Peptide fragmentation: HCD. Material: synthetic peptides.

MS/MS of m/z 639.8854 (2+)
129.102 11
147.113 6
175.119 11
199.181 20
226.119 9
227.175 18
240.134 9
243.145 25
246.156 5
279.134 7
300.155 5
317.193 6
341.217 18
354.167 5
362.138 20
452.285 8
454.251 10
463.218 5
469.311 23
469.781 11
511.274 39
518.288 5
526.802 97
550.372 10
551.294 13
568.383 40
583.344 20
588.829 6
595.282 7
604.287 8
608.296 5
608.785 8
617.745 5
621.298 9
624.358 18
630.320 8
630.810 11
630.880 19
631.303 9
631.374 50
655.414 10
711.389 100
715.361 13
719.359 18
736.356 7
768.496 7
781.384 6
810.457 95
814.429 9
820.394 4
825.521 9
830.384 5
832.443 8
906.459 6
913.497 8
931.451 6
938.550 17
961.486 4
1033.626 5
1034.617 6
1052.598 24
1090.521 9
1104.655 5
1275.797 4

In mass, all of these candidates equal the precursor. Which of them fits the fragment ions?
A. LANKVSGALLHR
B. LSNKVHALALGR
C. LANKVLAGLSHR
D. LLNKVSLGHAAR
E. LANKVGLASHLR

D, i.e. LLNKVSLGHAAR. b and y ions matched: 3 for A, 3 for B, 3 for C, 21 for D and 3 for E.

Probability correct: 0.99
Annotated peaks: 175.119 is y1, 199.181 is a2, 227.175 is b2, 243.145 is NK internal, 246.156 is y2, 317.193 is y3, 341.217 is b3, 452.285 is b4-NH3, 454.251 is y4, 469.311 is b4, 469.781 is y9²⁺, 511.274 is y5, 518.288 is y10-NH3²⁺, 526.802 is y10²⁺, 550.372 is b5-H2O, 568.383 is b5, 583.344 is y11²⁺, 624.358 is y6, 630.880 is parent-H2O²⁺, 631.374 is parent-NH3²⁺, 655.414 is b6, 711.389 is y7, 768.496 is b7, 810.457 is y8, 825.521 is b8, 938.550 is y9, 1052.598 is y10, 1104.655 is b11